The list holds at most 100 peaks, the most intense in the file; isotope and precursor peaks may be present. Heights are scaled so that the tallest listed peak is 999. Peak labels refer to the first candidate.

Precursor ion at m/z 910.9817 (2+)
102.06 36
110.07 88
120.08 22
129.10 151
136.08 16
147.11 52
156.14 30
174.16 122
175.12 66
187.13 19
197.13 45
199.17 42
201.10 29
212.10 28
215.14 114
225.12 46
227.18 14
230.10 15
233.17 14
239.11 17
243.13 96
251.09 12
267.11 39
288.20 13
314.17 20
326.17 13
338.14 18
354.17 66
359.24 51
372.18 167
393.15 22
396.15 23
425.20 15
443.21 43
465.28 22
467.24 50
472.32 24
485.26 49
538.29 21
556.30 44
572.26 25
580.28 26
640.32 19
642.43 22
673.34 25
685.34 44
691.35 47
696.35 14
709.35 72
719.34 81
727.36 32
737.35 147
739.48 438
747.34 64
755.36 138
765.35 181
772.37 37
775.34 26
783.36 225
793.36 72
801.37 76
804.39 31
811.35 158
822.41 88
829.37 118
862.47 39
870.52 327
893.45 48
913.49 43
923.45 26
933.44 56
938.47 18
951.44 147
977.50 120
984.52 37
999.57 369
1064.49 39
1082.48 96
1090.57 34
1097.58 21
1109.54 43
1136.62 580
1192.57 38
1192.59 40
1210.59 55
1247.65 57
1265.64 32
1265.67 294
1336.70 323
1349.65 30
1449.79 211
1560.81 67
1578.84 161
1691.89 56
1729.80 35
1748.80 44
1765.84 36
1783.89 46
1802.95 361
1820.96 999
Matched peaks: 175.12: y(1) +R; 288.20: y(2) +I; 359.24: y(3) +A; 472.32: y(4) +I; 642.43: y(6) +GL; 739.48: y(7) +P; 870.52: y(8) +M; 999.57: y(9) +E; 1136.62: y(10) +H; 1265.67: y(11) +E; 1336.70: y(12) +A; 1449.79: y(13) +L; 1578.84: y(14) +E; 243.13: b(2) +EI; 372.18: b(3) +E; 485.26: b(4) +L; 556.30: b(5) +A; 685.34: b(6) +E; 822.41: b(7) +H; 951.44: b(8) +E; 1082.48: b(9) +M; 1349.65: b(12) +PGL; 1247.65: y(11)-H2O; 1560.81: y(14)-H2O; 225.12: b(2)-H2O; 354.17: b(3)-H2O; 538.29: b(5)-H2O; 804.39: b(7)-H2O; 933.44: b(8)-H2O; 1064.49: b(9)-H2O; 102.06: a(1); 215.14: a(2); 923.45: a(8); 1820.96: precursor; 227.18: int(LI); 239.11: int(EH-CO); 267.11: int(EH); 314.17: int(ELA); 338.14: int(AEH); 396.15: int(EHE); 443.21: int(ELAE); 110.07: imm(H)
Likeliest peptide: EIELAEHEMPGLIAIR
Confidence: high
Close rivals: none in contention
Formula: C80H133N21O25S
Theoretical neutral mass: 1819.9502 Da
Order not fixed by the main ion series: E1-I2, G11-L12

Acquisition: Protease used: trypsin.